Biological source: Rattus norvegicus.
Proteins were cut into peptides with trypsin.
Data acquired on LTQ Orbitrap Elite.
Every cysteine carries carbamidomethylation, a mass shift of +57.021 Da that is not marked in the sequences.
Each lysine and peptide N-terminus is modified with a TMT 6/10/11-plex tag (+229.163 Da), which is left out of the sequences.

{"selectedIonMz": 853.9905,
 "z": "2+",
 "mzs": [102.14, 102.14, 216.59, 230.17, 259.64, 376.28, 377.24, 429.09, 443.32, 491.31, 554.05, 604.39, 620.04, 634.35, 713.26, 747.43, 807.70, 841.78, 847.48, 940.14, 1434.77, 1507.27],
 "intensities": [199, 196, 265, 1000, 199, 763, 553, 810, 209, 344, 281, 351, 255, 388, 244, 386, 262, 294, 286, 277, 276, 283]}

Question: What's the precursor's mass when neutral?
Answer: From (m/z − 1.00728) × 2 we get 1705.966 Da.

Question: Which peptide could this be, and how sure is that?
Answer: FQELLQDLDK (confidence 99%)

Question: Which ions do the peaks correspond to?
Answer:
ion	m/z
cleaved tag	230.17
y1	376.28
b1	377.24
y2	491.31
y3	604.39
b3	634.35
b4	747.43
y5	847.48

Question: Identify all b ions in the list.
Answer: b1, b3 and b4.

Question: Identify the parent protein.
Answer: Large ribosomal subunit protein mL64 (Gadd45gip1, Q5XJW2), residues 175 to 184.

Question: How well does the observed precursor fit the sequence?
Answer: Calculation gives m/z 853.9901, hence an error of +0.5 ppm.

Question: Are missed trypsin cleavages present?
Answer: Missed cleavages: none.